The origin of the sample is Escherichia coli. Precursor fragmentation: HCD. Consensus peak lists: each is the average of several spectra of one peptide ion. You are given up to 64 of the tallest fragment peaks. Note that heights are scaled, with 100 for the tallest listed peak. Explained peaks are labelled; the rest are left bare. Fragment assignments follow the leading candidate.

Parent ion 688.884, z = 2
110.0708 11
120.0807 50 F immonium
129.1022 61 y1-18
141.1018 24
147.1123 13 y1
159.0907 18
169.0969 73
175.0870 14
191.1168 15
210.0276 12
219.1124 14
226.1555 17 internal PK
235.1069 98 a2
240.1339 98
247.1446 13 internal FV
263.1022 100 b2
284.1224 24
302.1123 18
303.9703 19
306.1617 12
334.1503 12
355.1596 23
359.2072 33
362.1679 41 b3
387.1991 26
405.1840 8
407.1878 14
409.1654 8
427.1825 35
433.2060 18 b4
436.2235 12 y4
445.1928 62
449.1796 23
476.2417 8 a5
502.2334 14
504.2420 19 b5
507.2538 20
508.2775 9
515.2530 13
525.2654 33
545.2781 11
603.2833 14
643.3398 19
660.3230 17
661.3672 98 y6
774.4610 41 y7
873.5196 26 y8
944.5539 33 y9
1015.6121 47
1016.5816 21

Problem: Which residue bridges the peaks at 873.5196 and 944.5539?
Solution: The gap comes to 71.0343. The residue that fits is alanine (A), residue mass 71.0371.

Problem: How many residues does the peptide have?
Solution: 13 residues in total.

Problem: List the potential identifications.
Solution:
* DFVAAVLPKGTMK (0.99)

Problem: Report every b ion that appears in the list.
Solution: b2, b3, b4 and b5.

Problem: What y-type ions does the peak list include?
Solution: y1, y4, y6, y7, y8 and y9.